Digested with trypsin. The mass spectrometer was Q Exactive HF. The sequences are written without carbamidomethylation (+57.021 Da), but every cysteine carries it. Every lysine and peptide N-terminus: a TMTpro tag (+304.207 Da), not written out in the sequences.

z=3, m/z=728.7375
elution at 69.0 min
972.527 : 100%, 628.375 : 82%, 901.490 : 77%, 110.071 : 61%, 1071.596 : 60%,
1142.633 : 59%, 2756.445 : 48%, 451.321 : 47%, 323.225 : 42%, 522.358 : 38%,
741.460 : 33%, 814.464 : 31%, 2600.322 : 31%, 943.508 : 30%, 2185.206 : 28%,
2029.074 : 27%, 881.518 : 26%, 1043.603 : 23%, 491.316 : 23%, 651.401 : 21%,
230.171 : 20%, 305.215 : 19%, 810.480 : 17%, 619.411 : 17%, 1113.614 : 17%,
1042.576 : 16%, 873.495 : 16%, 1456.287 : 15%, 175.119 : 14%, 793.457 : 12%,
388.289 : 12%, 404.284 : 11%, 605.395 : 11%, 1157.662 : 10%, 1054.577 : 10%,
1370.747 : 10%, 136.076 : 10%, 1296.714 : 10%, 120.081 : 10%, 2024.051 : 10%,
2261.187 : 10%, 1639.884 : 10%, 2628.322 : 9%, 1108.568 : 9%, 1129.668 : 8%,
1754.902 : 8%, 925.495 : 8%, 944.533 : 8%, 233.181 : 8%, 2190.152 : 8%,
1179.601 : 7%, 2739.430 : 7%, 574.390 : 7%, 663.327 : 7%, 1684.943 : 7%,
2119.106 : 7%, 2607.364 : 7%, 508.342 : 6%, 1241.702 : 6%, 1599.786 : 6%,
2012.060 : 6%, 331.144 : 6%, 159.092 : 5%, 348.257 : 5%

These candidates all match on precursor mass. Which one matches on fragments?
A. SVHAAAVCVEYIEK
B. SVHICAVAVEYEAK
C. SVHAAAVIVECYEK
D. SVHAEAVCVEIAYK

SVHICAVAVEYEAK, candidate B.

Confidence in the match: firm, 98%
Peak identities: 110.07 H immonium, 136.08 Y immonium, 305.22 whole tag, 331.14 internal CAV, 451.32 y1, 491.32 b2, 522.36 y2, 628.38 b3, 651.40 y3, 741.46 b4, 814.46 y4, 873.50 a5, 901.49 b5, 925.50 y5-H2O, 943.51 y5, 944.53 a6, 972.53 b6, 1042.58 y6, 1043.60 a7, 1071.60 b7, 1113.61 y7, 1142.63 b8, 1241.70 b9, 1370.75 b10